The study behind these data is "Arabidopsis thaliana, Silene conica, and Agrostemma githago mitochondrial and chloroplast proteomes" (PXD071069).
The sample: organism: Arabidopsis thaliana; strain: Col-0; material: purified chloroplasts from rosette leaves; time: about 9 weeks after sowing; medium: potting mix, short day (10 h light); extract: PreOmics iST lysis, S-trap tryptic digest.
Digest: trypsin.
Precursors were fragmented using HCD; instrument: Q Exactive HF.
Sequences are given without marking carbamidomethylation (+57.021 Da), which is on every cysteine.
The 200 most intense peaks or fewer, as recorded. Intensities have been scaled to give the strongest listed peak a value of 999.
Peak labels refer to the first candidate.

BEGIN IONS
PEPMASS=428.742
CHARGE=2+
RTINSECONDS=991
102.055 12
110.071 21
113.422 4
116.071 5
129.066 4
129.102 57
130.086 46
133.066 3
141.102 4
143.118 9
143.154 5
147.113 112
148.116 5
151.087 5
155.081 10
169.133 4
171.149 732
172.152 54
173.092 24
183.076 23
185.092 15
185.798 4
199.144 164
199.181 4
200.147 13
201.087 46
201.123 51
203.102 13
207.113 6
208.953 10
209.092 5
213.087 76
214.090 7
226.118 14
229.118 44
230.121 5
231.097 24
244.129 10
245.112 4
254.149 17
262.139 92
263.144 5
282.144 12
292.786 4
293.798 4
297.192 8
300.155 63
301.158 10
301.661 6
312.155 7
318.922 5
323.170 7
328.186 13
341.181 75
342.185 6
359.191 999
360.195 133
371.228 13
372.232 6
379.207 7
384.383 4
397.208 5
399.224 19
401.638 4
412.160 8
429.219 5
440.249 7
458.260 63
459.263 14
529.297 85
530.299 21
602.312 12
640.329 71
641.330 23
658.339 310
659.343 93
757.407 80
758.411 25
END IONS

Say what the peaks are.
102.055 -> E immonium, 129.102 -> y1-H2O, 130.086 -> y1-NH3, 147.113 -> y1, 148.116 -> y1 M+1, 171.149 -> a2, 172.152 -> a2 M+1, 173.092 -> EA-CO internal, 183.076 -> EA-H2O internal, 185.092 -> PD-CO internal, 199.144 -> b2, 200.147 -> b2 M+1, 201.087 -> EA internal, 201.123 -> VE-CO internal, 213.087 -> PD internal, 214.090 -> PD internal M+1, 229.118 -> VE internal, 230.121 -> VE internal M+1, 244.129 -> y2-H2O, 245.112 -> y2-NH3, 262.139 -> y2, 263.144 -> y2 M+1, 282.144 -> VEA-H2O internal, 300.155 -> VEA internal, 301.158 -> VEA internal M+1, 312.155 -> VPD internal, 328.186 -> b3, 341.181 -> y3-H2O, 342.185 -> y3-H2O M+1, 359.191 -> y3, 360.195 -> y3 M+1, 371.228 -> a4, 372.232 -> a4 M+1, 379.207 -> y7^2+, 397.208 -> EAVP internal, 399.224 -> b4, 440.249 -> y4-H2O, 458.260 -> y4, 459.263 -> y4 M+1, 529.297 -> y5, 530.299 -> y5 M+1, 640.329 -> y6-H2O, 641.330 -> y6-H2O M+1, 658.339 -> y6, 659.343 -> y6 M+1, 757.407 -> y7, 758.411 -> y7 M+1

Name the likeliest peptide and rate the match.
* VVEAVPDK - confident, 99%

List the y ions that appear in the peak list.
y1, y2, y3, y4, y5, y6 and y7.